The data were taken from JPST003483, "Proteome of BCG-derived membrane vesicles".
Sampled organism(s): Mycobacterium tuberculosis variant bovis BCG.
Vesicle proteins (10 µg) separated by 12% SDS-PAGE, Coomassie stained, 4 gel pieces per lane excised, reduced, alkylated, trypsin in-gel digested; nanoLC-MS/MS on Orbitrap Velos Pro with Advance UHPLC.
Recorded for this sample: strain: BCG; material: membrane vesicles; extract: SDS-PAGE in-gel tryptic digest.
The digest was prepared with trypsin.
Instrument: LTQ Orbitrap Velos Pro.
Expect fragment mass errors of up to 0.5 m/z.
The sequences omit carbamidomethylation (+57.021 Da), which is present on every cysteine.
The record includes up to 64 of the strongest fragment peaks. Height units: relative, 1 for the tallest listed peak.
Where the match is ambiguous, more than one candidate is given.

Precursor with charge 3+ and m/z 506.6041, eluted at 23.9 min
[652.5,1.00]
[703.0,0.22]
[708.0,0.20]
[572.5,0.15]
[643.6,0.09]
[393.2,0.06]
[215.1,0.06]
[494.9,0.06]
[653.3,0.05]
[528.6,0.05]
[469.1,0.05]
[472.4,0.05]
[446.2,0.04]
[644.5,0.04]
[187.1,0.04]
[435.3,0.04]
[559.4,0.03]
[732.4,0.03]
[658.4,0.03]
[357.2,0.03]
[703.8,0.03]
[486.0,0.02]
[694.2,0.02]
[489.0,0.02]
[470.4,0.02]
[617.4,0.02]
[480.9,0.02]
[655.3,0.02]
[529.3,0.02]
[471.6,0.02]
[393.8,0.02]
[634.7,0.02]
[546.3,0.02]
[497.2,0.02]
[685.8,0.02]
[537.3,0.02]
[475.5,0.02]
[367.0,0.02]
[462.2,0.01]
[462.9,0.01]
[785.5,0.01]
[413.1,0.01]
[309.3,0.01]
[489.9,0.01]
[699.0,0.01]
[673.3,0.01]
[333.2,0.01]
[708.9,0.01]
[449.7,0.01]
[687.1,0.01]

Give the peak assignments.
{"617.4": "y6", "732.4": "y7", "572.5": "y11++", "652.5": "y12++", "703.0": "y13++", "215.1": "b2", "559.4": "b5", "357.2": "b3-H2O", "187.1": "a2", "643.6": "y12-H2O++ or y12-NH3++"}

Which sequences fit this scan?
1. LTCSPNIDAASLKK - 99%

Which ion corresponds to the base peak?
m/z 652.5 is due to y12++, that is, the last 12 residues (CSPNIDAASLKK), charge 2+.

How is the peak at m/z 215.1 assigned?
You are looking at b2 at m/z 215.1, which corresponds to the first 2 residues (LT), charge 1+.

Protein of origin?
Proteasome-associated ATPase (mpa, P9WQN5), residues 124 to 137.

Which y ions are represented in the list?
y6, y7, y11, y12 and y13.